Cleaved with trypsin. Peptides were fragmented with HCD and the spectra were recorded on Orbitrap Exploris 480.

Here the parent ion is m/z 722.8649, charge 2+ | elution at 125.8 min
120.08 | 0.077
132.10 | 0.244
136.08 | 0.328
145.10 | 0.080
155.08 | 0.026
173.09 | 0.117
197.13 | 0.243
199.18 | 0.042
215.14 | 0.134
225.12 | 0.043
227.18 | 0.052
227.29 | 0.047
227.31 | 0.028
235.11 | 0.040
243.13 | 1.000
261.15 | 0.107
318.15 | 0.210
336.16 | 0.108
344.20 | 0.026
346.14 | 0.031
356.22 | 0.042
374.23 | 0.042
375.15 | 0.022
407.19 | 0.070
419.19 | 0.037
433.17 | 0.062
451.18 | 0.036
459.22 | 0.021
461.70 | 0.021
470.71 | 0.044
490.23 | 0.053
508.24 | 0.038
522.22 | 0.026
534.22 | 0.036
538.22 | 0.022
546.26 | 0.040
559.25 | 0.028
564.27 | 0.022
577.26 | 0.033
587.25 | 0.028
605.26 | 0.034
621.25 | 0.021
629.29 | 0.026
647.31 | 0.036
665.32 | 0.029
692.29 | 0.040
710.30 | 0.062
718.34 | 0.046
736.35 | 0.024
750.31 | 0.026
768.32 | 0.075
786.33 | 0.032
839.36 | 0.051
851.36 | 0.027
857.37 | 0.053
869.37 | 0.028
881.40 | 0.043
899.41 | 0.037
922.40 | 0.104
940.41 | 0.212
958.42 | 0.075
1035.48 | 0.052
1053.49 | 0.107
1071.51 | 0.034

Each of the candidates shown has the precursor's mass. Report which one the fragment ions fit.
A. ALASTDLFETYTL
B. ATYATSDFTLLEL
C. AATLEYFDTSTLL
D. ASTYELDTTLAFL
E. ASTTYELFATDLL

B: ATYATSDFTLLEL.

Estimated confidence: 99%
Interpreted peaks: {"Imm-F": 120.08, "y1": 132.10, "Imm-Y": 136.08, "a2": 145.10, "b2-H2O": 155.08, "b2": 173.09, "TL-H2O internal": 197.13, "LL-CO internal": 199.18, "TL internal": 215.14, "LL internal": 227.18, "YA internal": 235.11, "y2-H2O": 243.13, "y2": 261.15, "b3-H2O": 318.15, "b3": 336.16, "y3-H2O": 356.22, "y3": 374.23, "ATSD internal": 375.15, "b4": 407.19, "TSDF internal": 451.18, "b5-H2O": 490.23, "b5": 508.24, "b6-H2O": 577.26, "b7-H2O": 692.29, "b7": 710.30, "b8-H2O": 839.36, "b8": 857.37, "b9-H2O": 940.41, "b9": 958.42, "b10-H2O": 1053.49, "b10": 1071.51}